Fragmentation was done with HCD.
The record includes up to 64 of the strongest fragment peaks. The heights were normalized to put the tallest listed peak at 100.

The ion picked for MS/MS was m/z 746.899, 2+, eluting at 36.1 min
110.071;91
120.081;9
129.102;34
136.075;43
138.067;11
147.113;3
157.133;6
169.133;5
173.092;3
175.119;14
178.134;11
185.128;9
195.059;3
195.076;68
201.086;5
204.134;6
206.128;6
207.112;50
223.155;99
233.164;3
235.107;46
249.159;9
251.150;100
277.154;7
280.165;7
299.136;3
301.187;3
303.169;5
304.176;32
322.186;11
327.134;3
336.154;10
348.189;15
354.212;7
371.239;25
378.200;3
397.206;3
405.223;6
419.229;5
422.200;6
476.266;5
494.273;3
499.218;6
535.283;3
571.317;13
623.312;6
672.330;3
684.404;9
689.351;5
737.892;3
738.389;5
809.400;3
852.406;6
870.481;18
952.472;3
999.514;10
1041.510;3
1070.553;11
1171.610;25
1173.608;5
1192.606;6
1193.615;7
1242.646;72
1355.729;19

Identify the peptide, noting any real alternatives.
HLATAEWIAEPVR
Reliability: 99%

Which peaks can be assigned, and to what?
* 110.071 = immonium H
* 157.133 = int(LA-28)
* 173.092 = int(AT)
* 175.119 = y1
* 185.128 = int(LA)
* 201.086 = int(AE)
* 223.155 = a2
* 251.150 = b2
* 304.176 = b3-18
* 322.186 = b3
* 354.212 = y3-17
* 371.239 = y3
* 397.206 = int(AEPV)
* 405.223 = b4-18
* 476.266 = b5-18
* 494.273 = b5
* 571.317 = y5
* 623.312 = b6
* 684.404 = y6
* 737.892 = prec-18(2+)
* 738.389 = prec-17(2+)
* 809.400 = b7
* 870.481 = y7
* 999.514 = y8
* 1070.553 = y9
* 1171.610 = y10
* 1242.646 = y11
* 1355.729 = y12

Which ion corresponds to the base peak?
Identity of m/z 251.150: b2 - the first 2 residues (HL), charge 1+.

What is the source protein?
Large ribosomal subunit protein mL62 (MRPL58, Q14197), residues 104 to 116.